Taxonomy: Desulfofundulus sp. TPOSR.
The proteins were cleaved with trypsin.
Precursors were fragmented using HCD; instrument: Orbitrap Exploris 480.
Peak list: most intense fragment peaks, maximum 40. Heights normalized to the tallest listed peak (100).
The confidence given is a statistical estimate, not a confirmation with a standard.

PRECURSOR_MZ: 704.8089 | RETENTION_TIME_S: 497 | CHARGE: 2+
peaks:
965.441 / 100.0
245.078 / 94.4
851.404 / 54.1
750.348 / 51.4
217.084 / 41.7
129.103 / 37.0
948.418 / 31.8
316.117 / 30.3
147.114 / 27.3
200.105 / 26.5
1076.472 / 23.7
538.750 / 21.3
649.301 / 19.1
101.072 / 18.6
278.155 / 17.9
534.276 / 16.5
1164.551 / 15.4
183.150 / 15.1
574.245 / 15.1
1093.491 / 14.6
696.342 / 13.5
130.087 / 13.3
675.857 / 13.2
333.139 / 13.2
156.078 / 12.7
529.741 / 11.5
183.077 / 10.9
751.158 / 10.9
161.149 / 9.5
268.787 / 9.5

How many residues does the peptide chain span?
12 amino acid residues.

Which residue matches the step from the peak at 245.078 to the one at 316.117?
Observed difference: 71.039. Matching residue: alanine (A). Residue mass: 71.037.

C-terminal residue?
K (lysine).

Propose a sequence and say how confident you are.
DEAQNTTDQQMK, 99%

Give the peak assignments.
imm Q = 101.072, y1-H2O = 129.103, y1-NH3 = 130.087, y1 = 147.114, int(AQ) = 200.105, a2 = 217.084, b2 = 245.078, y2 = 278.155, b3 = 316.117, y4 = 534.276, y9-NH3++ = 538.750, y5 = 649.301, y6 = 750.348, y7 = 851.404, y8-NH3 = 948.418, y8 = 965.441, y9-NH3 = 1076.472, y9 = 1093.491, y10 = 1164.551

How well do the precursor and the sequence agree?
Against the calculated m/z of 704.8041, the error is +6.8 ppm.

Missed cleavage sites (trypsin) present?
Count: 0.

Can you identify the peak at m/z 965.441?
m/z 965.441 is labelled y8, which refers to the last 8 residues (NTTDQQMK), charge 1+.

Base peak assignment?
The peak at m/z 965.441 is y8: the last 8 residues (NTTDQQMK), charge 1+.